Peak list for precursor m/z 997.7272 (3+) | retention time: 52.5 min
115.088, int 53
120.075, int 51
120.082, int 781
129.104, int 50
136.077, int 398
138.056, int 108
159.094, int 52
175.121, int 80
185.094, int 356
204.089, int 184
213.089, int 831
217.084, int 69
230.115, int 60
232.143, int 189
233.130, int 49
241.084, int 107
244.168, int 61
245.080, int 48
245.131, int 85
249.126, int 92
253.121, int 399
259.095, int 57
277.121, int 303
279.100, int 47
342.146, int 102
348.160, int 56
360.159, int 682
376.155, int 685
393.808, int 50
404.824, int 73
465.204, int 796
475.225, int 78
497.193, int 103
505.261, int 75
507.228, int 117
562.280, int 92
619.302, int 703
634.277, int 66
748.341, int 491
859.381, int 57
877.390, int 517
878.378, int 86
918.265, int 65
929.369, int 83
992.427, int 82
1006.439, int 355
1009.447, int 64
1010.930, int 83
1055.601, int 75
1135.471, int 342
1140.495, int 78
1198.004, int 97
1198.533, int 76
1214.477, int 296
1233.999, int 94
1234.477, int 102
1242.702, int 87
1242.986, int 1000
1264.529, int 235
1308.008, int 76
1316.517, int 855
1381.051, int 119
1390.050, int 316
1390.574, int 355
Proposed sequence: DPFFGGMTRDEDDDEEEEEEGGSWGR
Probability: 99%
Mods: none
Elemental formula: C123H171N33O53S
Theoretical neutral mass: 2990.1421 Da
Mass error: +5.9 ppm
From protein: HCLS1-associated protein X-1 (HAX1, O00165)
Residues: 21-46
Species: Homo sapiens
Measured neutral mass: 2990.160 Da
Order taken from the database: D1-P2, G6-E15, S23-W24
Interpreted peaks: 1242.986 [y22^2] | 1316.517 [y23^2] | 213.089 [b2] | 120.082 [Imm-F] | 619.302 [y6] | 360.159 [b3] | 877.390 [y8] | 748.341 [y7] | 185.094 [a2] | 1006.439 [y9] | 1135.471 [y10] | 1390.050 [y24^2] | 1214.477 [y21^2] | 1264.529 [y11] | 232.143 [y2] | 1381.051 [y24-18^2] | 507.228 [b4] | 241.084 [int EE-18] | 1234.477 [y22-17^2] | 342.146 [b3-18] | 562.280 [y5] | 245.131 [int PF] | 992.427 [b9-17] | 175.121 [y1] | 1308.008 [y23-17^2] | 505.261 [y4] | 217.084 [int DE-28] | 859.381 [y8-18] | 259.095 [int EE] | 159.094 [Imm-W] | 245.080 [int DE]

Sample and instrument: In terms of species, the sample is from Homo sapiens. Proteolytic enzyme: trypsin. These are HCD spectra.